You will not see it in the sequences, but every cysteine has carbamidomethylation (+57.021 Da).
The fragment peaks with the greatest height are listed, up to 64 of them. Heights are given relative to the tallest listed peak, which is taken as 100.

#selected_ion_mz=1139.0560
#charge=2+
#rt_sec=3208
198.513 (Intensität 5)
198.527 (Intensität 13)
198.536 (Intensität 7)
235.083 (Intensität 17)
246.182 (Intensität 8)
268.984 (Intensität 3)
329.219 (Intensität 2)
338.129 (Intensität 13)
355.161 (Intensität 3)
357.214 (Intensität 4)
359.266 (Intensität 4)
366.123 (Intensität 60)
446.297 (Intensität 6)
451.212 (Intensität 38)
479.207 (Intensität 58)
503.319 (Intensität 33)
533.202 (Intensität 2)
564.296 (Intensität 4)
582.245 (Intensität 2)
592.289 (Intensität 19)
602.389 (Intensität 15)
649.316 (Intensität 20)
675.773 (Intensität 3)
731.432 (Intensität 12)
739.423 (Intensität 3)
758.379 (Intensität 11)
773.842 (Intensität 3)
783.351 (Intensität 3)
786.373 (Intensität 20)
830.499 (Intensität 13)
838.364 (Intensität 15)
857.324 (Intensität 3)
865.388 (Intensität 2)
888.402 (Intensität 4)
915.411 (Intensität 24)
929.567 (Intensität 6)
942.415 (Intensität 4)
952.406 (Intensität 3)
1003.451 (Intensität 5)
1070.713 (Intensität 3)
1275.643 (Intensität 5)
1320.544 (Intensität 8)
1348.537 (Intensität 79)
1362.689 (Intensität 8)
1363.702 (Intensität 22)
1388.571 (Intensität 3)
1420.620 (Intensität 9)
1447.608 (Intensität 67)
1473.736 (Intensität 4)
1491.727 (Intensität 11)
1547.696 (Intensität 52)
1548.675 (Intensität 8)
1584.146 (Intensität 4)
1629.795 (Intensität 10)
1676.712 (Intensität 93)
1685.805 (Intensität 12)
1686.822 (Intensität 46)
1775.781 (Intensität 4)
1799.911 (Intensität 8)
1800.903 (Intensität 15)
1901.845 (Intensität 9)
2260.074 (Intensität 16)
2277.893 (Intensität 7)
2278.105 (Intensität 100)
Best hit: HN(-nh3)MILGHESCGEVVEVGSLVK (medium)
Measured neutral mass: 2276.097 Da
Annotated peaks: 235.083 -> b2, 246.182 -> y2, 338.129 -> a3, 357.214 -> internal-VGSL, 359.266 -> y3, 366.123 -> b3, 446.297 -> y4, 451.212 -> a4, 479.207 -> b4, 503.319 -> y5, 564.296 -> a5, 592.289 -> b5, 602.389 -> y6, 649.316 -> b6, 731.432 -> y7, 758.379 -> a7, 773.842 -> b14++, 786.373 -> b7, 830.499 -> y8, 838.364 -> b15++, 915.411 -> b8, 929.567 -> y9, 1320.544 -> a12, 1348.537 -> b12, 1362.689 -> y13, 1447.608 -> b13, 1473.736 -> y14-H2O, 1491.727 -> y14, 1685.805 -> y16

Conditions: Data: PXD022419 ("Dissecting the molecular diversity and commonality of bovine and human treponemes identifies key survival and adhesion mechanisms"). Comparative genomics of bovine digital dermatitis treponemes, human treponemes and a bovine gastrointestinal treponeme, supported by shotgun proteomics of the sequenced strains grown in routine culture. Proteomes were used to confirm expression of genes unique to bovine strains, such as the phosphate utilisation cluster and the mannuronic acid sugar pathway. Experimental condition: organism: Treponema phagedenis; material: cell pellet. Digestion of the proteins employed trypsin. The measurements were made on Q Exactive.